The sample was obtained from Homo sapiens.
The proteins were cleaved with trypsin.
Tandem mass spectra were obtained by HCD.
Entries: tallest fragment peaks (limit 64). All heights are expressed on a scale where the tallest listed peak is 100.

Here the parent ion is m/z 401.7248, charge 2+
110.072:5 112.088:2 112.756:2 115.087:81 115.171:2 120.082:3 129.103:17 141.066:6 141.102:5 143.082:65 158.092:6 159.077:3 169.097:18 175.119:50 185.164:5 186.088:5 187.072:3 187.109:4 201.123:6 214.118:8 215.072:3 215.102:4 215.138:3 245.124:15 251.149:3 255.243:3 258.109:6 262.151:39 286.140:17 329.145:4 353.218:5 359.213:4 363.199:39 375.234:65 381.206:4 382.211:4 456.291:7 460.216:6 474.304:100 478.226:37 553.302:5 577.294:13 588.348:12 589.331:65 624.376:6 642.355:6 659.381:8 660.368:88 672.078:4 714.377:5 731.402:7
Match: AAAN[+0.9840]VISR
ID confidence: 99%
Modifications: deamidation on N4 | Elemental formula: C33H59N11O12 | Monoisotopic mass: 801.4345 Da | Intensity explained: 74% | Bonds covered: 7 of 7 | Source protein: Ribokinase (RBKS, Q9H477) | Position in protein: 138-145 | Taxon: Homo sapiens | Neutral mass: 801.435 Da | Stretches of unproven order: none
Peak labels: 175.119: y1, 262.151: y2, 375.234: y3, 474.304: y4, 589.331: y5, 660.368: y6, 731.402: y7, 143.082: b2, 214.118: b3, 329.145: b4, 158.092: y1-NH3, 245.124: y2-NH3, 456.291: y4-H2O, 642.355: y6-H2O, 714.377: y7-NH3, 115.087: a2, 159.077: AN[+0.9840]-CO internal, 187.072: AN[+0.9840] internal, 187.109: N[+0.9840]V-CO internal, 201.123: IS internal, 215.102: N[+0.9840]V internal, 258.109: AAN[+0.9840] internal, 286.140: AN[+0.9840]V internal, 112.088: immonium R-NH3